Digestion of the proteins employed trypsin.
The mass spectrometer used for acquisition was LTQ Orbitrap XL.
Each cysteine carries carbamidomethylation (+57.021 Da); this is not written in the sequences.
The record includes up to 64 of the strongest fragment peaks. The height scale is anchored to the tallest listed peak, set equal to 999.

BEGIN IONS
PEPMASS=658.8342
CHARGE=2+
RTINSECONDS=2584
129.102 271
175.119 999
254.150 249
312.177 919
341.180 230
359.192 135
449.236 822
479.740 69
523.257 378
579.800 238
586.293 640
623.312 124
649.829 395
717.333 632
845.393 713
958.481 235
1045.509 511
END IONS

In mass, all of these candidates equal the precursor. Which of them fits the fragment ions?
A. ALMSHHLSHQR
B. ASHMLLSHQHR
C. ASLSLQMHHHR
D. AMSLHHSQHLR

Option C. Matched ions (b and y): 2 for A, 4 for B, 13 for C and 2 for D.

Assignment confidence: 99%
Peak assignments:
* 175.119 = y1
* 254.150 = b3-H2O
* 312.177 = y2
* 341.180 = b4-H2O
* 359.192 = b4
* 449.236 = y3
* 479.740 = y7(2+)
* 523.257 = y8(2+)
* 579.800 = y9(2+)
* 586.293 = y4
* 623.312 = y10(2+)
* 649.829 = precursor-H2O(2+)
* 717.333 = y5
* 845.393 = y6
* 958.481 = y7
* 1045.509 = y8